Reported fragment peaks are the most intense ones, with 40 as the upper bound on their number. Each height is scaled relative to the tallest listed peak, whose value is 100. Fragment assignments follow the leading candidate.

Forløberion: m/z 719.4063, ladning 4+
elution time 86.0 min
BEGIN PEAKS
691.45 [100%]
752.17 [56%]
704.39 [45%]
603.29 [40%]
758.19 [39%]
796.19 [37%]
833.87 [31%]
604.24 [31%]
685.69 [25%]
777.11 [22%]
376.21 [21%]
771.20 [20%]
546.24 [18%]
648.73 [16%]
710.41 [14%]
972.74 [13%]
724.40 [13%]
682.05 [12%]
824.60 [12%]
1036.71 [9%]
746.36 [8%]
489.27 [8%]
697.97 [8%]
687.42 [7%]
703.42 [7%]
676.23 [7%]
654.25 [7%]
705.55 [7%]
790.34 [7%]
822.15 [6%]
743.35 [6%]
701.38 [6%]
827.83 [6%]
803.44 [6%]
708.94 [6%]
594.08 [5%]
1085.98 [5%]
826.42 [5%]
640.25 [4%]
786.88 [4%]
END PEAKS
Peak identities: y1 (376.21) | y2 (489.27) | y3 (546.24) | y4 (603.29) | b4 (640.25) | b16^3+ (648.73) | y5-NH3 (687.42) | b17^3+ (691.45) | y5 (704.39) | y5 M+1 (705.55) | b18^3+ (724.40) | b19^3+ (758.19) | b20^3+ (777.11) | b21^3+ (796.19) | y6 (803.44) | b13^2+ (822.15) | b5 (826.42) | b22^3+ (833.87) | b16^2+ (972.74) | b17^2+ (1036.71) | b18^2+ (1085.98)
Top candidate: (tmt)-IVVVWVGTNNHGHTAEQVTGGIK(tmt) (near certain, 99%)
Mods: a TMT 6/10/11-plex tag on the N-terminus and a TMT 6/10/11-plex tag on K23
Calculated monoisotopic mass: 2873.5918 Da
Precursor mass error: +1.5 ppm
Explained intensity: 65%
Cleavages seen: 10 of 22
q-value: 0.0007
Species: Homo sapiens

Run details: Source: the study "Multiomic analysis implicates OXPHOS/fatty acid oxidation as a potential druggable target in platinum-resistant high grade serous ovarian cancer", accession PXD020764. Origin (species): Homo sapiens. The enzyme used for digestion was trypsin. Fragmentation by CID; spectra measured on Orbitrap Fusion. Low-resolution MS/MS; allow 0.5 m/z on fragment masses.